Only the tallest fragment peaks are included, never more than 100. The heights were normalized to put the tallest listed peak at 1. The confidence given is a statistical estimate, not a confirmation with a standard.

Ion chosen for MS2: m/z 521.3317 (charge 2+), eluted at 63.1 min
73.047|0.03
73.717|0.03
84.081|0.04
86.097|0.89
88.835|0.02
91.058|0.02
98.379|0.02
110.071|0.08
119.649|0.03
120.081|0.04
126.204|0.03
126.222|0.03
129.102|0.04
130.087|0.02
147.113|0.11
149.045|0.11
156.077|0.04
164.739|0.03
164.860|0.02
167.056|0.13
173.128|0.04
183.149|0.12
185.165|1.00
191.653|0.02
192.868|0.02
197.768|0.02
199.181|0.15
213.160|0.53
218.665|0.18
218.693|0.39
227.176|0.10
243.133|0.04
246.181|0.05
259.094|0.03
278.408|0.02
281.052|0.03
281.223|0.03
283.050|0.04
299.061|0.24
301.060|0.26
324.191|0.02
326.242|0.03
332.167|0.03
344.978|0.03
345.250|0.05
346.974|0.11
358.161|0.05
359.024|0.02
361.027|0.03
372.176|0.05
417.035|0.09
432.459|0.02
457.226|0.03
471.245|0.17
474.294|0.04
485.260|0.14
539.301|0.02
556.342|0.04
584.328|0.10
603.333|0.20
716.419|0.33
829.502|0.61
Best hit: VLLLEEVVK, near certain, 99%
Mods: none; Elemental formula: C49H88N10O14; Error: +0.7 ppm; Share of listed intensity explained: 65%; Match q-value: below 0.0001; Taxon: Drosophila melanogaster; Measured neutral mass: 1040.649 Da
Peak labels:
mz,ion
84.081,immonium K-17
86.097,immonium L/I
129.102,y1-18
130.087,y1-17
147.113,y1
185.165,a2
199.181,internal LL-28
213.160,b2
227.176,internal LL
243.133,internal LE
246.181,y2
259.094,internal EE
326.242,b3
345.250,y3
358.161,internal EEV
372.176,internal LEE
457.226,internal EEVV
471.245,internal LEEV
474.294,y4
485.260,internal LLEE
603.333,y5
716.419,y6
829.502,y7

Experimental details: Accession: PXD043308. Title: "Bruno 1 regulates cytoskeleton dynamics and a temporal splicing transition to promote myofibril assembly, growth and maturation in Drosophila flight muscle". The material is from Drosophila melanogaster. Sample details: material: flight muscle. The protease used was trypsin. Peptides were fragmented with HCD and the spectra were recorded on Q Exactive HF.